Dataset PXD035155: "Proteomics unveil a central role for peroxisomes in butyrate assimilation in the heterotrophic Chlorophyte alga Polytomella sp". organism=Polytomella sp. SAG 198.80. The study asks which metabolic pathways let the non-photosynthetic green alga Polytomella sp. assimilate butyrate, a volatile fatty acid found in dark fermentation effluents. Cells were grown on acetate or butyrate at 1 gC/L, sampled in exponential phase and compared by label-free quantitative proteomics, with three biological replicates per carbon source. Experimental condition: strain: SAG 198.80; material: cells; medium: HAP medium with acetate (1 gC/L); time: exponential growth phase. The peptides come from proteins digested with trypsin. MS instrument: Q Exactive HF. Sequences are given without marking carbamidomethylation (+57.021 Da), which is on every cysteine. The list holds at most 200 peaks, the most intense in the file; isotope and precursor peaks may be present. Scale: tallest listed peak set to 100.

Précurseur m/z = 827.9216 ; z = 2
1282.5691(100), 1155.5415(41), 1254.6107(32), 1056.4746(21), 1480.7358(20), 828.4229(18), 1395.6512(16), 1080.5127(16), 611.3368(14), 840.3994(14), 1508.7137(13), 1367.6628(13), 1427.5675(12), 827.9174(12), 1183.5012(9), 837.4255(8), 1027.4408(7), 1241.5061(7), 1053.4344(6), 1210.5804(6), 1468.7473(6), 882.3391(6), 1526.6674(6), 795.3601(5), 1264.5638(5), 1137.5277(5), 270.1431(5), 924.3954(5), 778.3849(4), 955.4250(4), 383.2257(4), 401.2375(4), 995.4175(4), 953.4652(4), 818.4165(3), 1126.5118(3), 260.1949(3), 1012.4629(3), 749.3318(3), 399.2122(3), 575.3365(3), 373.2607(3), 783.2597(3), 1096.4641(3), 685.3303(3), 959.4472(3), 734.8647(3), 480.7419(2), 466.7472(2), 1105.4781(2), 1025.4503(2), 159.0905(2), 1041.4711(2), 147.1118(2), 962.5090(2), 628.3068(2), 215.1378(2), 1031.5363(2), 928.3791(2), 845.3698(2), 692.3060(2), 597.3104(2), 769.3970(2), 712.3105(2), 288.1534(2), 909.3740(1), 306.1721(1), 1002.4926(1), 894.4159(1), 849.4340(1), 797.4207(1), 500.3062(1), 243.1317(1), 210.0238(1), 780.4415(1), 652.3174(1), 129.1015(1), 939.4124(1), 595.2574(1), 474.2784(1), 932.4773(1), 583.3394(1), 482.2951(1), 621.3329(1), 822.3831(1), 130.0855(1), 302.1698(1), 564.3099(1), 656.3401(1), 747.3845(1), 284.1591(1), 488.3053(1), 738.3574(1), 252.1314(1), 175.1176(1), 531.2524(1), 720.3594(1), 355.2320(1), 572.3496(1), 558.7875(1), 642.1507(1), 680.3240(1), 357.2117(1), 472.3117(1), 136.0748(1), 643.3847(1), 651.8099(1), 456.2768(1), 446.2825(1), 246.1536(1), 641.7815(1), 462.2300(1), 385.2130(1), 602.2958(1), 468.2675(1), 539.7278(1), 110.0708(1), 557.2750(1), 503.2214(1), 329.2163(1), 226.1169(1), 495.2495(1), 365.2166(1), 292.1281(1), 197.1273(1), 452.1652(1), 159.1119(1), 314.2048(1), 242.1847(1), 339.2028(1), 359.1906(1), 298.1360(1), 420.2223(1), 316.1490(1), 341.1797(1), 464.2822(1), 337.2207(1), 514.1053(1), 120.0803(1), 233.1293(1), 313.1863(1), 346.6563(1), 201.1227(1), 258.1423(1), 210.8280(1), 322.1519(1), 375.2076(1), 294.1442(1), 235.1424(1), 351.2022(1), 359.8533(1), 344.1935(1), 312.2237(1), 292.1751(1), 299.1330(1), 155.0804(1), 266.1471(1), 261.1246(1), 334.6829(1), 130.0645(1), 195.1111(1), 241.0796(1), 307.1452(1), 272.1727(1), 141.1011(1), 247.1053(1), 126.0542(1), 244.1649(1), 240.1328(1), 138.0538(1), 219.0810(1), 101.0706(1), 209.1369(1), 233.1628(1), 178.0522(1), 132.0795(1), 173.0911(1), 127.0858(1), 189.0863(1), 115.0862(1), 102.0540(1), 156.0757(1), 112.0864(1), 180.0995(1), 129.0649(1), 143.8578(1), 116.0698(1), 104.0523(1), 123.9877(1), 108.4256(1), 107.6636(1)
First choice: VSTLVVTDAGDSDILK with a sodium ion in place of a proton (+21.982 Da); the site is not settled
Chance of being right: 90%
Protein: Ribosomal protein eL8/eL30/eS12/Gadd45 domain-containing protein (PPAR00522_LOCUS7773, A0A7S0YE62) | Location: 91-106 | Neutral mass: 1653.829 Da
Assigned peaks:
m/z 1282.5691: b13
m/z 1155.5415: y11
m/z 1254.6107: y12
m/z 1056.4746: y10
m/z 828.4229: prec(2+) isotope
m/z 1395.6512: b14
m/z 1080.5127: b11
m/z 1367.6628: a14
m/z 827.9174: prec(2+)
m/z 837.4255: b8
m/z 1468.7473: y14
m/z 1264.5638: b13-H2O
m/z 1137.5277: y11-H2O
m/z 270.1431: b3-H2O
m/z 778.3849: y15(2+)
m/z 955.4250: y9
m/z 383.2257: b4-H2O
m/z 401.2375: b4
m/z 818.4165: y8
m/z 260.1949: y2
m/z 575.3365: y5
m/z 147.1118: y1
m/z 215.1378: int(TL)
m/z 288.1534: b3
m/z 500.3062: b5
m/z 129.1015: y1-H2O
m/z 482.2951: b5-H2O
m/z 130.0855: y1-NH3
m/z 302.1698: int(STL)
m/z 747.3845: y7
m/z 284.1591: int(STL-H2O)
m/z 488.3053: y4
m/z 472.3117: a5
m/z 197.1273: int(TL-H2O)
m/z 159.1119: a2
m/z 314.2048: int(TLV)
m/z 242.1847: y2-H2O
m/z 298.1360: int(SDI-H2O)
m/z 316.1490: int(SDI)
m/z 201.1227: int(VT)
m/z 312.2237: int(LVV)
m/z 101.0706: int(AG-CO)
m/z 189.0863: int(ST)
m/z 129.0649: int(AG)